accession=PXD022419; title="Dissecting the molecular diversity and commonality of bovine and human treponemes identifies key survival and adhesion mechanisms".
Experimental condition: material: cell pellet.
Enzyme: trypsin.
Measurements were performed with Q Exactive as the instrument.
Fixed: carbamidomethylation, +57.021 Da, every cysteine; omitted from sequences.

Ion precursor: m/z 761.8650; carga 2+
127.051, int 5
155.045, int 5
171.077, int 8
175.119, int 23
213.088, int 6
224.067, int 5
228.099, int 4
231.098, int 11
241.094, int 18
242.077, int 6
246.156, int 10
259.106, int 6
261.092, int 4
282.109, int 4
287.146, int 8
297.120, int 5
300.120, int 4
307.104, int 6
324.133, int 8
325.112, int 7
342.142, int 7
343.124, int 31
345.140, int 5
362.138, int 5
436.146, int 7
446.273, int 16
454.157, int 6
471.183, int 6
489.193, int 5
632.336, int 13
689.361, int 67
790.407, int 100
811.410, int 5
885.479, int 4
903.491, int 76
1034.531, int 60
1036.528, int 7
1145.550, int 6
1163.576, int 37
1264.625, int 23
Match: NGSTEMLTGGETVAR
Probability: 99%
Modified residues: none
Calculated mass: 1521.7093 Da
Precursor error: +4.0 ppm
Bonds covered: 10 of 14
Precursor neutral mass: 1521.715 Da
Order not shown by the fragments: N1-S3, G10-E11, T12-V13
Interpreted peaks:
127.051, int 5 = unassigned
155.045, int 5 = b2-NH3
171.077, int 8 = unassigned
175.119, int 23 = y1
213.088, int 6 = int. TE-H2O
224.067, int 5 = unassigned
228.099, int 4 = unassigned
231.098, int 11 = int. TE
241.094, int 18 = b3-H2O
242.077, int 6 = b3-NH3
246.156, int 10 = y2
259.106, int 6 = b3
261.092, int 4 = int. EM
282.109, int 4 = unassigned
287.146, int 8 = unassigned
297.120, int 5 = unassigned
300.120, int 4 = unassigned
307.104, int 6 = unassigned
324.133, int 8 = unassigned
325.112, int 7 = unassigned
342.142, int 7 = b4-H2O
343.124, int 31 = b4-NH3
345.140, int 5 = int. TGGE
362.138, int 5 = int. TEM
436.146, int 7 = unassigned
446.273, int 16 = y4
454.157, int 6 = unassigned
471.183, int 6 = b5-H2O
489.193, int 5 = b5
632.336, int 13 = y6
689.361, int 67 = y7
790.407, int 100 = y8
811.410, int 5 = unassigned
885.479, int 4 = y9-H2O
903.491, int 76 = y9
1034.531, int 60 = y10
1036.528, int 7 = unassigned
1145.550, int 6 = unassigned
1163.576, int 37 = y11
1264.625, int 23 = y12